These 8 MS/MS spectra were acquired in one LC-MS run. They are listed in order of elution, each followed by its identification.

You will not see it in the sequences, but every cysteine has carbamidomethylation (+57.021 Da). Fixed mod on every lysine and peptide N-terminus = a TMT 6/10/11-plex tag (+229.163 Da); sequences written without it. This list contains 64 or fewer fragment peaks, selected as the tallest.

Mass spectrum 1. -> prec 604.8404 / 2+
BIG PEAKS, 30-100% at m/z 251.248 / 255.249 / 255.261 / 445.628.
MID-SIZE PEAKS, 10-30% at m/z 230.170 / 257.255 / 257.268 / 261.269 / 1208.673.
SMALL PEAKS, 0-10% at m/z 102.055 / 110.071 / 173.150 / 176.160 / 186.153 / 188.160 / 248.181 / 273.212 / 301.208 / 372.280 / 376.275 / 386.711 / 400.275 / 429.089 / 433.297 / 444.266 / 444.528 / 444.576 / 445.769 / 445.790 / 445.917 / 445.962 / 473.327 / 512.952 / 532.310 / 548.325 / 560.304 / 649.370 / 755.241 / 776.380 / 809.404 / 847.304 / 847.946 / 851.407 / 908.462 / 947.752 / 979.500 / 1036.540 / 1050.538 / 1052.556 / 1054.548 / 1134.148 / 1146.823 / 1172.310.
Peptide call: AVCTDGK
Estimated probability: 0.90
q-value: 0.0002 | Measured neutral mass: 1207.666 Da
Fragment assignments:
ion	m/z
whole tag	230.170
precursor	1208.673
b1	301.208
y2	433.297
a1	273.212
b5	776.380
y5	809.404
b2	400.275
y4	649.370
y1	376.275
a2	372.280
y3	548.325
y6	908.462
b3	560.304
a3	532.310

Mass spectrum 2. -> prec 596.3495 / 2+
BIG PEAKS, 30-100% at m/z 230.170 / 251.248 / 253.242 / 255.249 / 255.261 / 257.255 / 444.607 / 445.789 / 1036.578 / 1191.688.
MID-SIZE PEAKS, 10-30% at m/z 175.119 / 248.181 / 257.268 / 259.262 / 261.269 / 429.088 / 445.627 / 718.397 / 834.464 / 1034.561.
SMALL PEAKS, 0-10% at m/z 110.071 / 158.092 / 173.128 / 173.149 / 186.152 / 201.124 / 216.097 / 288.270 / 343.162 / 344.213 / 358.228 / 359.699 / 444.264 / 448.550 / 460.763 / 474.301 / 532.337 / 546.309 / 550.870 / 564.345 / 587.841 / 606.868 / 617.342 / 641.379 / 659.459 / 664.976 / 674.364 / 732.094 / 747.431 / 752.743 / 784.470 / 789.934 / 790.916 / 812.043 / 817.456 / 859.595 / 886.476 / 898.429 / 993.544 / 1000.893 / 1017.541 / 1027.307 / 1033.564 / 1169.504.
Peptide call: QSTATVSIR
Estimated probability: 0.90
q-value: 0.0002 | Measured neutral mass: 1190.684 Da
Fragment assignments:
ion	m/z
whole tag	230.170
precursor	1191.688
y1	175.119
b5	718.397
y8	834.464
b4	617.342
b1	358.228
b6	817.456
b3	546.309
y7	747.431
precursor-NH3++	587.841
y1-NH3	158.092
b7-H2O	886.476
y4	474.301

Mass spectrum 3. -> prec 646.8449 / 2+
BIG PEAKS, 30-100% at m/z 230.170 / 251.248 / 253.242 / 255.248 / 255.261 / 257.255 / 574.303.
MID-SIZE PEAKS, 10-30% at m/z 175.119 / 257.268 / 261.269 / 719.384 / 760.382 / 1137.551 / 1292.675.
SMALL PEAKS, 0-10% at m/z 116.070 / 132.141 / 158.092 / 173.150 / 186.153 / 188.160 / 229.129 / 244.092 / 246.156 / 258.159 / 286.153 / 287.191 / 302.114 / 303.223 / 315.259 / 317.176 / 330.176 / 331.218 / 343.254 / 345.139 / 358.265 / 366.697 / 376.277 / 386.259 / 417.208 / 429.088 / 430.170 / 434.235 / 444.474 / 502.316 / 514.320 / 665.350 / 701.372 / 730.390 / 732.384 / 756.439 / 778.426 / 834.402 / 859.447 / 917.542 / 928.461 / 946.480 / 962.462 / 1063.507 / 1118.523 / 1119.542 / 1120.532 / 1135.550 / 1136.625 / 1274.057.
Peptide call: TQDWVSTAR
Estimated probability: 0.99
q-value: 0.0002 | Source protein: Endoplasmic reticulum membrane protein complex subunit 7 (A0A3Q2D870) | Measured neutral mass: 1291.675 Da
Fragment assignments:
ion	m/z
whole tag	230.170
b3	574.303
y6	719.384
y1	175.119
precursor	1292.675
b4	760.382
a4	732.384
y1-NH3	158.092
y4	434.235
b1	331.218
a1	303.223
y2-NH3	229.129
y8	962.462
y4-NH3	417.208
y7	834.402
y3-NH3	330.176
y2	246.156
b6-H2O	928.461
b6	946.480
y6-H2O	701.372
b5	859.447

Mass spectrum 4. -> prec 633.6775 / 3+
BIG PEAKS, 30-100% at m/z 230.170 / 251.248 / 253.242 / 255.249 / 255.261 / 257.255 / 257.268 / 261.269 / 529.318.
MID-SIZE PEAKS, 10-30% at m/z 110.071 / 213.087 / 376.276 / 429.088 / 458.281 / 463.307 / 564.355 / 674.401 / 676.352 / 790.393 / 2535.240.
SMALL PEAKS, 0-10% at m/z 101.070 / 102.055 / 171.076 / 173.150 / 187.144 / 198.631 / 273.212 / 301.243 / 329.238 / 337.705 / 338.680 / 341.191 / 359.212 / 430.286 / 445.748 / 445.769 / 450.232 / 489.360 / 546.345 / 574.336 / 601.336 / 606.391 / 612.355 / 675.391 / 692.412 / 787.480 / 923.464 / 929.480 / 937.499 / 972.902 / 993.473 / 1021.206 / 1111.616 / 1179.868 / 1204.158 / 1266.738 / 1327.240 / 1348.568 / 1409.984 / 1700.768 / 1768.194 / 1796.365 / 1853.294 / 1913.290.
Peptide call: EVAM(ox)STETIQTSK
Estimated probability: 0.99
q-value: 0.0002 | Measured neutral mass: 1898.011 Da
Fragment assignments:
ion	m/z
whole tag	230.170
b3	529.318
y1	376.276
y3	564.355
y2	463.307
b4	676.352
b2	458.281
y4-H2O	674.401
b1	359.212
y4-NH3	675.391
b4-CH4SO	612.355
y4	692.412
a2	430.286
y4-H2O++	337.705
b7-CH4SO	929.480
b7	993.473
y5-H2O	787.480
imm(Q)	101.070
y3-H2O	546.345
imm(E)	102.055

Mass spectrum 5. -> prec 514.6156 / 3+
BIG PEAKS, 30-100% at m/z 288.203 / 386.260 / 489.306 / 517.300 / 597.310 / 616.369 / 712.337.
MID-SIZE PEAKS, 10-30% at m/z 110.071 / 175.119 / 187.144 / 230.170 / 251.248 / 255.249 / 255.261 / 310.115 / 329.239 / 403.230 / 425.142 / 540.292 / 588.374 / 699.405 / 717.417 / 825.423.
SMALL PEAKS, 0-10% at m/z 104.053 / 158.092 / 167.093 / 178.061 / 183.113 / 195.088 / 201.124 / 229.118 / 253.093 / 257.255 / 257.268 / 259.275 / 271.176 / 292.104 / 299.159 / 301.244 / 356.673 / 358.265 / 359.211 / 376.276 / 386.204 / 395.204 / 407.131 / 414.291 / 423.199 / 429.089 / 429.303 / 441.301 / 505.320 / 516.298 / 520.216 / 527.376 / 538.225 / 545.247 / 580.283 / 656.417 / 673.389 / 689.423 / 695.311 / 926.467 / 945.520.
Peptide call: VGMVTLDGHDIR
Estimated probability: 0.99
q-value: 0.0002 | Measured neutral mass: 1540.825 Da
Fragment assignments:
ion	m/z
b3	517.300
y2	288.203
b2	386.260
a3	489.306
b4	616.369
y5	597.310
y6	712.337
imm(H)	110.071
y1	175.119
whole tag	230.170
a4	588.374
y4	540.292
int. DGHD	425.142
b5	717.417
int. DGH	310.115
b1	329.239
y3	403.230
b5-H2O	699.405
y7	825.423
a1	301.244
imm(M)	104.053
int. HD	253.093
y8	926.467
int. GH	195.088
int. GH-CO	167.093
int. VT	201.124
a5	689.423
y6-NH3	695.311
y5++	299.159
y2-NH3	271.176
y6++	356.673
a2	358.265
y1-NH3	158.092
int. LDGH	423.199
y3-NH3	386.204
int. LD	229.118
b7	945.520
y5-NH3	580.283
int. VT-H2O	183.113

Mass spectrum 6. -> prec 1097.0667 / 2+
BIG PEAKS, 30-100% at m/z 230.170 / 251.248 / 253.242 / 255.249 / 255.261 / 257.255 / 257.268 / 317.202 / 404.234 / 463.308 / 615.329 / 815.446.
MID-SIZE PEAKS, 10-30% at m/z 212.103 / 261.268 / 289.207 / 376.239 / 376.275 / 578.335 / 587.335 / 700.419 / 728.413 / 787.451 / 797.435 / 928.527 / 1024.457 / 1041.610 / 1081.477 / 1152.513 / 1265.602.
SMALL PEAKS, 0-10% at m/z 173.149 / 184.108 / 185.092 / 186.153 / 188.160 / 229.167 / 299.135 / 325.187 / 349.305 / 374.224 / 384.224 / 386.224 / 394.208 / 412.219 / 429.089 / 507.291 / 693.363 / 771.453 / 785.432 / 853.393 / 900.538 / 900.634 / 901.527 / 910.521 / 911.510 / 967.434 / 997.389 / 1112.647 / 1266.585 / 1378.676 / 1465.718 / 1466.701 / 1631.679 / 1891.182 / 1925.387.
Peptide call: SSPNLSIIAGGNCDDSK
Estimated probability: 0.99
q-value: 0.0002 | Measured neutral mass: 2192.119 Da
Fragment assignments:
ion	m/z
whole tag	230.170
y2	463.308
b6	815.446
b2	404.234
b1	317.202
b4	615.329
a2	376.239
y9	1152.513
a5	700.419
b7	928.527
b5	728.413
y8	1081.477
y3	578.335
y1	376.275
b6-H2O	797.435
y10	1265.602
a4	587.335
y7	1024.457
a6	787.451
a1	289.207
b8	1041.610
int. SPNL	412.219
a7	900.538
int. PNL	325.187
b7-H2O	910.521
y4	693.363
b2-H2O	386.224
y12	1465.718
y5	853.393
y6	967.434
b9	1112.647
y11	1378.676
int. SPN	299.135
b7-NH3	911.510

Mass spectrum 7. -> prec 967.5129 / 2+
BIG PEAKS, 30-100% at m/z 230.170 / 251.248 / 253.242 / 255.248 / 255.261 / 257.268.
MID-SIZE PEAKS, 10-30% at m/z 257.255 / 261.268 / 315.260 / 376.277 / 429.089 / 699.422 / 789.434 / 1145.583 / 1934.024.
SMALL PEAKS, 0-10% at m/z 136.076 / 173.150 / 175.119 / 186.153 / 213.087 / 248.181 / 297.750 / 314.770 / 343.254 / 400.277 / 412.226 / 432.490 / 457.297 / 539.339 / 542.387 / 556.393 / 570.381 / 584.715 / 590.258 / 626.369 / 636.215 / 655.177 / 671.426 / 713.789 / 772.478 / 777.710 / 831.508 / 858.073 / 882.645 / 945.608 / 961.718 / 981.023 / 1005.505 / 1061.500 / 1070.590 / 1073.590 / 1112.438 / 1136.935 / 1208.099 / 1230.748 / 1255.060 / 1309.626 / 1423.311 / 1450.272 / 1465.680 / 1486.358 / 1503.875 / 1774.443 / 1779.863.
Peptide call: LGGLETETDYSYK
Estimated probability: 0.99
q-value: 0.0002 | Measured neutral mass: 1933.011 Da
Fragment assignments:
ion	m/z
whole tag	230.170
y1	376.277
y4	789.434
b9	1145.583
precursor	1934.024
a1	315.260
b5	699.422
b3	457.297
a4	542.387
b1	343.254
b4	570.381
y2	539.339
y3	626.369
a5	671.426
y6	1005.505
b2	400.277
imm(Y)	136.076

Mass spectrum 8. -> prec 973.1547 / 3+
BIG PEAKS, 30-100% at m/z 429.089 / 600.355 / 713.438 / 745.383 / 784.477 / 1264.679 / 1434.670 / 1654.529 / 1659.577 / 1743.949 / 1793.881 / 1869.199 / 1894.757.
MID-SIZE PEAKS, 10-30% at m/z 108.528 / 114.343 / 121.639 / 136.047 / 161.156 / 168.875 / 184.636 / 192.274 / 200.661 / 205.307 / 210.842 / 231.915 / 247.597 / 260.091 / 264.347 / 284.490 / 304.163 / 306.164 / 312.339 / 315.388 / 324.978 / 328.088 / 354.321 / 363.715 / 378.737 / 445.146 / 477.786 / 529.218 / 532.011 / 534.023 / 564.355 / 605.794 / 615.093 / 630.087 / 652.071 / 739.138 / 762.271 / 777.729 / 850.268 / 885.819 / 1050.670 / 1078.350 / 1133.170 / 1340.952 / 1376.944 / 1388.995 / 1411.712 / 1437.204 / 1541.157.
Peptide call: DVGVIAM(ox)ELYFPSQYVDQAELER
Estimated probability: 0.90
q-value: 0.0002 | Source protein: Hydroxymethylglutaryl-CoA synthase (A0A3Q2EHD3) | Measured neutral mass: 2916.442 Da
Fragment assignments:
ion	m/z
b4	600.355
b6	784.477
b5	713.438
y6	745.383
y2	304.163

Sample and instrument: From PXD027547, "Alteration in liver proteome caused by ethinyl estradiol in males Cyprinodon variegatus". Species sampled: Cyprinodon variegatus. Conditions of this sample: run type: fraction series; material: liver; sex: male; TMT mix: 5 ethinyl estradiol 100 ng/L pools and 5 solvent control (DMSO) pools; time: 7 days exposure. Peptides were generated by digestion with trypsin. Instrument: LTQ Orbitrap Elite.